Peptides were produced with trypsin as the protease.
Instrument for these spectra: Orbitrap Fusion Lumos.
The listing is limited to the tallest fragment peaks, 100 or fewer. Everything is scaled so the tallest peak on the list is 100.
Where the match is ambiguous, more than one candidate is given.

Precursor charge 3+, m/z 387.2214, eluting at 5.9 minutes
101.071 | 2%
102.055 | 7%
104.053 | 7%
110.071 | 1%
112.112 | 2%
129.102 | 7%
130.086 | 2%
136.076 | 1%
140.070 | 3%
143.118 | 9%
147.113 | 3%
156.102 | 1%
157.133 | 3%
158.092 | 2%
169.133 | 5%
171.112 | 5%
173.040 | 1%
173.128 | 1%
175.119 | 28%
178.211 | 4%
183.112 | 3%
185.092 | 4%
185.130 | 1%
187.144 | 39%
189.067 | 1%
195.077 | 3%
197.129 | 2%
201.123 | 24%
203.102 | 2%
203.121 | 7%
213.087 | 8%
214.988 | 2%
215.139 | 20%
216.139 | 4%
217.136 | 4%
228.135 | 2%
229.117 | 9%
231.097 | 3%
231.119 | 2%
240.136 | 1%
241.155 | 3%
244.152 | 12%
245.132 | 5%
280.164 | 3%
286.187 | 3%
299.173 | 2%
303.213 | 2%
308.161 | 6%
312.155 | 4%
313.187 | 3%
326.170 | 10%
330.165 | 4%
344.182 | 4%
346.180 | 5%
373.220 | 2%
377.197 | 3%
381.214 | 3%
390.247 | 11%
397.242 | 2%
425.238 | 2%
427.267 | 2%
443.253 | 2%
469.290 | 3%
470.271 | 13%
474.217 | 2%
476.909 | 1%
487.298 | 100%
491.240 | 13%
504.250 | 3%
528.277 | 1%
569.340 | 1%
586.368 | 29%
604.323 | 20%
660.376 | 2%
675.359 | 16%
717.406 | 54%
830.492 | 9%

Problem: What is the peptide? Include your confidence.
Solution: VETLMVPSKR
Match probability: 99%
Runners-up: none in contention

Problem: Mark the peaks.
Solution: 487.298 -> y4 | 717.406 -> y6 | 187.144 -> internal TL-CO | 586.368 -> y5 | 175.119 -> y1 | 201.123 -> a2 | 215.139 -> internal TL | 470.271 -> y4-NH3 | 244.152 -> y4(2+) | 390.247 -> y3 | 326.170 -> internal ETL-H2O | 830.492 -> y7 | 229.117 -> b2 | 213.087 -> internal ET-H2O | 102.055 -> imm. E | 104.053 -> imm. M | 169.133 -> internal VP-CO | 346.180 -> internal TLM | 245.132 -> internal LM | 330.165 -> b3 | 217.136 -> internal LM-CO | 185.092 -> internal PS | 344.182 -> internal ETL | 312.155 -> b3-H2O | 313.187 -> internal PSK | 231.097 -> internal ET | 381.214 -> prec-H2O(3+) | 469.290 -> y4-H2O | 286.187 -> y2-NH3 | 158.092 -> y1-NH3 | 303.213 -> y2 | 203.102 -> internal ET-CO | 373.220 -> y3-NH3 | 425.238 -> b4-H2O | 197.129 -> internal VP | 443.253 -> b4 | 569.340 -> y5-NH3